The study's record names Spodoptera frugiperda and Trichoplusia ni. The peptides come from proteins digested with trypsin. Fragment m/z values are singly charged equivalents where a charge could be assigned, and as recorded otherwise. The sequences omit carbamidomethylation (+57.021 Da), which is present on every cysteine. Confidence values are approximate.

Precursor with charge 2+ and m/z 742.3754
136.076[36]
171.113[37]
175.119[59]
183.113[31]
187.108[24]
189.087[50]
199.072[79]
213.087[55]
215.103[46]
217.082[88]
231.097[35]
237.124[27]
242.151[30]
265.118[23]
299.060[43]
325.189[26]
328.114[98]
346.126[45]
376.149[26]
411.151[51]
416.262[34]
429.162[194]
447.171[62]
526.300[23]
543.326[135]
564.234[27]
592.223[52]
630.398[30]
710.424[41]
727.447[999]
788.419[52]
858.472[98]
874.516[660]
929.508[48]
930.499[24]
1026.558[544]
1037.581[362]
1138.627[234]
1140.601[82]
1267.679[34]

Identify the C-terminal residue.
R, arginine.

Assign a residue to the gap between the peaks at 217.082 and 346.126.
That is a gap of 129.044, so it matches glutamate (E) (residue mass 129.043).

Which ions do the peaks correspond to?
m/z 175.12: y1 +R
m/z 416.26: y3 +QL
m/z 630.40: y5 +TI
m/z 727.45: y6 +P
m/z 874.52: y7 +F
m/z 1037.58: y8 +Y
m/z 1138.63: y9 +T
m/z 1267.68: y10 +E
m/z 217.08: b2 +DT
m/z 346.13: b3 +E
m/z 447.17: b4 +T
m/z 710.42: y6-NH3
m/z 199.07: b2-H2O
m/z 328.11: b3-H2O
m/z 429.16: b4-H2O
m/z 592.22: b5-H2O
m/z 189.09: a2
m/z 213.09: internal TE-H2O
m/z 231.10: internal TE
m/z 237.12: internal TY-CO
m/z 242.15: internal IQ
m/z 265.12: internal TY
m/z 136.08: imm(Y)

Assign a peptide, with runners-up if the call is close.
{"DTETYFPTIQLR": 0.99}

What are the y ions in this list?
y1, y3, y5, y6, y7, y8, y9 and y10.